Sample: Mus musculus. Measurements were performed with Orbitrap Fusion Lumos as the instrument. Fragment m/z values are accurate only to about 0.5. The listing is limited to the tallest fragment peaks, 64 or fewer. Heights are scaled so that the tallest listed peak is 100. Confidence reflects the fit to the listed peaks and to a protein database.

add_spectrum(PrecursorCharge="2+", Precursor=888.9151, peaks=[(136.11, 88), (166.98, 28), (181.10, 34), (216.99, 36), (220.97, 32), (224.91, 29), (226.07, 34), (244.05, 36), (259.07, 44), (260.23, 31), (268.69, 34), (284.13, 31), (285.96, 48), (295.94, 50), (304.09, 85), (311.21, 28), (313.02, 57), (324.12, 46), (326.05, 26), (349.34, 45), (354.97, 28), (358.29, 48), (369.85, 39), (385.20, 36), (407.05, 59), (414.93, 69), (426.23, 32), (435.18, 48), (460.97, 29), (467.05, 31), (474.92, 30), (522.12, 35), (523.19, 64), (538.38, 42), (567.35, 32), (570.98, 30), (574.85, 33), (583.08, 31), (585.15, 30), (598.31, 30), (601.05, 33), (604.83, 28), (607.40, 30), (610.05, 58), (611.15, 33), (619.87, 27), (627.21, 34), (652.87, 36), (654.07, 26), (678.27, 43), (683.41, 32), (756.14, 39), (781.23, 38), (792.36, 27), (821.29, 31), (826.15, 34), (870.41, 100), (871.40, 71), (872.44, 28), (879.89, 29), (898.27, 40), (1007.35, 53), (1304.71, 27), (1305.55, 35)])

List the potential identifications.
SESAPSLHPYSPLS[+79.9663]PK (prob. 98%)

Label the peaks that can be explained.
ion	m/z
y2	244.05
y10^2	610.05
y11	1305.55
b2	216.99
b3	304.09
y2-H2O	226.07
y3-H3PO4	313.02
y4-H3PO4	426.23
y5-H3PO4	523.19
y8-H3PO4	870.41
y12-H3PO4	1304.71
b8-NH3	792.36
parent-H2O^2	879.89
imm. Y	136.11

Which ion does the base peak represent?
The ion y8-H3PO4 gives the peak at m/z 870.41; it corresponds to the last 8 residues (PYSPLSPK), charge 1+ after loss of phosphoric acid.

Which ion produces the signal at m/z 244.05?
The ion y2 accounts for m/z 244.05: the last 2 residues (PK), charge 1+.